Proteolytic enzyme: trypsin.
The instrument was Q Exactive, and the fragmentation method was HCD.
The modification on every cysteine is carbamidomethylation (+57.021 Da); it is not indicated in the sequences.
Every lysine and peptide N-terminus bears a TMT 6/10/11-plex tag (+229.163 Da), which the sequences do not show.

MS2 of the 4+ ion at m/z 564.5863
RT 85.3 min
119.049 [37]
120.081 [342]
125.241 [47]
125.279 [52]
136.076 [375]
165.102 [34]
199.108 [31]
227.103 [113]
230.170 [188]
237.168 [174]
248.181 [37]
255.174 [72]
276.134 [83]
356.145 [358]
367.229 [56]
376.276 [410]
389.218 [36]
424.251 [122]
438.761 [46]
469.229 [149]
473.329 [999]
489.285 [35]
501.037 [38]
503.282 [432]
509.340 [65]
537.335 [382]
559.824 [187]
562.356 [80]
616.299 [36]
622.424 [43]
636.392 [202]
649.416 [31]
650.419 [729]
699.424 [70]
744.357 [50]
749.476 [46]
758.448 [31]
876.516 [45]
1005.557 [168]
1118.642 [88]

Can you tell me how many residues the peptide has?
Residues: 15.

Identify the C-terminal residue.
Lysine, i.e. K.

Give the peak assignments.
376.276 [y1], 473.329 [y2], 237.168 [y2++], 636.392 [y3], 749.476 [y4], 367.229 [b1], 424.251 [b2], 537.335 [b3], 650.419 [b4], 876.516 [b6], 438.761 [b6++], 1005.557 [b7], 503.282 [b7++], 1118.642 [b8], 559.824 [b8++], 509.340 [a3], 622.424 [a4], 199.108 [int(PE-CO)], 227.103 [int(PE)], 276.134 [int(FQ)], 356.145 [int(PEE)], 389.218 [int(LFQ)], 469.229 [int(IPEE)], 616.299 [int(PEELF)], 744.357 [int(PEELFQ)], 120.081 [Imm-F], 136.076 [Imm-Y], 230.170 [intact tag]

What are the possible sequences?
HGIIPEELFQLLYPK
Confidence: 0.99

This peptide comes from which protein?
ATP synthase subunit b (atp5pb, A0A8C5BQ00), residues 66 to 80.

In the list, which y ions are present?
y1, y2, y3 and y4.

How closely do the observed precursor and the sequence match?
The mass error is +1.3 ppm, as the calculated m/z is 564.5856.